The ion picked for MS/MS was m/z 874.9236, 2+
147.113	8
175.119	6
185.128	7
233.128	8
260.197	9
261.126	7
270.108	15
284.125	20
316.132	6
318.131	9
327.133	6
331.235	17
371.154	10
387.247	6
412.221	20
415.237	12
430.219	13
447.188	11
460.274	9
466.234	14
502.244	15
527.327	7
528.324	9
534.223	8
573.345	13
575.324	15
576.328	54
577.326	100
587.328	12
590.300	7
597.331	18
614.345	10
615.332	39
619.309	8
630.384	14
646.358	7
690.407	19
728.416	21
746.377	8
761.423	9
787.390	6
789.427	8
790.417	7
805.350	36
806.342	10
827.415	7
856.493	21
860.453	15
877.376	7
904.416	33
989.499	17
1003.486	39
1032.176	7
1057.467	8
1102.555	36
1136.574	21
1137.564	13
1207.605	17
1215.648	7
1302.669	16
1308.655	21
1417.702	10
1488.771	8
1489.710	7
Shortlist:
1. YPAN[+0.9840]SIVVVGGC[+57.0215]PVC[+57.0215]R [high]
Modified residues: deamidation on N4, carbamidomethylation on C12 and carbamidomethylation on C15 | Formula: C75H121N21O23S2 | Share of listed intensity explained: 27% | Organism: Homo sapiens | Observed mass: 1747.833 Da | Order taken from the database: Y1-P2, G10-C15
Labelled peaks: 175.119 -> y1 | 233.128 -> a2 | 261.126 -> b2 | 284.125 -> internal PAN[+0.9840] | 318.131 -> y2-NH3 | 447.188 -> b4 | 502.244 -> y9(2+) | 534.223 -> b5 | 746.377 -> b7 | 805.350 -> y7 | 904.416 -> y8 | 1003.486 -> y9 | 1102.555 -> y10 | 1215.648 -> y11 | 1302.669 -> y12 | 1417.702 -> y13

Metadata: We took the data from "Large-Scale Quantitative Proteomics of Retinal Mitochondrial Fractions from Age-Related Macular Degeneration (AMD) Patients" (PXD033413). Sampled organism(s): Homo sapiens. Sample conditions: material: retinal pigment epithelium, organelle-enriched fraction; clinical group: early AMD (Minnesota Grading System stage 2). Enzymatic digestion was performed using trypsin. Instrument used: Orbitrap Fusion Lumos.